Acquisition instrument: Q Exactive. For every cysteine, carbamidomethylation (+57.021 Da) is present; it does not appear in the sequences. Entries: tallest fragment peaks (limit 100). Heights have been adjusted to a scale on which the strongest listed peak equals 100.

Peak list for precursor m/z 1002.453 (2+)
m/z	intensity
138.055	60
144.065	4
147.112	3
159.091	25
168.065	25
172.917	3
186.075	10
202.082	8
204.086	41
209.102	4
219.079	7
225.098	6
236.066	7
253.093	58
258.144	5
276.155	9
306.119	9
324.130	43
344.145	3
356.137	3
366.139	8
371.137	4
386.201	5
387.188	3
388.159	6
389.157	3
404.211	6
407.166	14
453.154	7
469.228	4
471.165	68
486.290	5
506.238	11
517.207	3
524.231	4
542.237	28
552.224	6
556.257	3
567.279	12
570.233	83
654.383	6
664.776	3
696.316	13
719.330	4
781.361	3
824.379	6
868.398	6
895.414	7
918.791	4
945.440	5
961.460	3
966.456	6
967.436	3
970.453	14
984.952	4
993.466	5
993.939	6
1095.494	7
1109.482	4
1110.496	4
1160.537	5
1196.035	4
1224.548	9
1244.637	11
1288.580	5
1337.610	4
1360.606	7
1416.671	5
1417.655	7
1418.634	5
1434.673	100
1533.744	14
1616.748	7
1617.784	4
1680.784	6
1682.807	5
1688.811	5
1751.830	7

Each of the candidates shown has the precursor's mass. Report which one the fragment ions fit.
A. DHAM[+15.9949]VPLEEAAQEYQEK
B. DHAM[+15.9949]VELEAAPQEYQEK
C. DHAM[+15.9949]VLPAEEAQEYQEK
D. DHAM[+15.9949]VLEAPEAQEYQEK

Final answer: A, DHAM[+15.9949]VPLEEAAQEYQEK. Ion matches (b and y): 21 for A, 16 for B, 18 for C and 17 for D.

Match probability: 99%
Fragment assignments:
y1: 147.112
internal-HA: 209.102
internal-AM[+15.9949]: 219.079
a2: 225.098
b2: 253.093
y2-H2O: 258.144
y2: 276.155
b3-H2O: 306.119
b3: 324.130
internal-HAM[+15.9949]: 356.137
y3-H2O: 386.201
y3-NH3: 387.188
y3: 404.211
b4-CH4SO: 407.166
b4-H2O: 453.154
internal-PLEE: 469.228
b4: 471.165
b5-CH4SO: 506.238
a5: 542.237
b5-H2O: 552.224
y4: 567.279
b5: 570.233
y5: 696.316
b13++: 719.330
y6: 824.379
y7: 895.414
y8: 966.456
parent-CH4SO++: 970.453
parent-H2O++: 993.466
parent-NH3++: 993.939
y9: 1095.494
b10: 1109.482
b10 M+1: 1110.496
y10: 1224.548
y11: 1337.610
y12-H2O: 1416.671
y12-NH3: 1417.655
y12: 1434.673
y13: 1533.744
y14: 1680.784
y15: 1751.830